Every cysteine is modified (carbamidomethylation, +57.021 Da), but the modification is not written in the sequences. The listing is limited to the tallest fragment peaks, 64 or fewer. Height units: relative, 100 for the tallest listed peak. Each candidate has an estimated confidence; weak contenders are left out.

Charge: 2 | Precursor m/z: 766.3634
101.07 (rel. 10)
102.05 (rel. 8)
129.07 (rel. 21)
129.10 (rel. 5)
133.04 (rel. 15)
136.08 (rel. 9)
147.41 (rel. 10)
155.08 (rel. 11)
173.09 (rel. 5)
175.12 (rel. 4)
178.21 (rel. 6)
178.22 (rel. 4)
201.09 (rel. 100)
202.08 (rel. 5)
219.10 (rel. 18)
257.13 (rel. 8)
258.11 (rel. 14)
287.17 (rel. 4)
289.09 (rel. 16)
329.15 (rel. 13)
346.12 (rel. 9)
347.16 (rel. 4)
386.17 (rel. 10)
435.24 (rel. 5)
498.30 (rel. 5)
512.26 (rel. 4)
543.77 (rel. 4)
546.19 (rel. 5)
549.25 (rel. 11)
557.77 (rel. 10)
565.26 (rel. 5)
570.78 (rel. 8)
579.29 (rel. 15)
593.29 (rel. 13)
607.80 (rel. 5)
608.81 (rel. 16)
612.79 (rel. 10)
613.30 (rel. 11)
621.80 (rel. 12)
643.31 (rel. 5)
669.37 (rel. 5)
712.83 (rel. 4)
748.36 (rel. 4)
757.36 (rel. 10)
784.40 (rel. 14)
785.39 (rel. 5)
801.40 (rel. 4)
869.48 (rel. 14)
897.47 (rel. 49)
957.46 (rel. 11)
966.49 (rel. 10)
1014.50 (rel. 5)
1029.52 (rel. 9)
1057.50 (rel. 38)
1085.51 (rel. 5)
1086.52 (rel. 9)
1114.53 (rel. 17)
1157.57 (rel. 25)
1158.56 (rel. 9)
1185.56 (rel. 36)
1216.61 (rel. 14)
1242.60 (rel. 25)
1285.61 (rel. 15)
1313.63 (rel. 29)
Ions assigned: y2 = 219.10, y4 = 347.16, b4 = 498.30, b7 = 784.40, b8 = 897.47, b9 = 1057.50, b10 = 1114.53, b10++ = 557.77, b11 = 1185.56, b11++ = 593.29, b12 = 1242.60, b12++ = 621.80, b13 = 1313.63, y2-H2O = 201.09, y4-H2O = 329.15, y13-H2O = 1285.61, y13-H2O++ = 643.31, b10-NH3++ = 549.25, b12-H2O++ = 612.79, b12-NH3++ = 613.30, b14-H2O++ = 712.83, a8 = 869.48, a9 = 1029.52, a10 = 1086.52, a11 = 1157.57, precursor-H2O++ = 757.36, internal GA-CO = 101.07, internal GA = 129.07, internal GAGA = 257.13, internal GAE = 258.11, internal CGA = 289.09, internal CGAG = 346.12, immonium E = 102.05, immonium C(cam) = 133.04, b7 M+1 = 785.39, a11 M+1 = 1158.56
Leading candidate: LDLRDNGLCGAGAEA (99%)
Modified residues: only the fixed ones | Calculated mass: 1530.7097 Da | Precursor error: +1.7 ppm | Explained intensity: 76% | Backbone bonds with an ion: 8 of 14 | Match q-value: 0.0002 | Observed mass: 1530.712 Da

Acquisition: Sample details: run type: standard; material: synthetic tryptic peptide pool. The peptide ions were fragmented by HCD; the mass spectrometer was Orbitrap Fusion ETD. These are synthetic peptides, not a digest.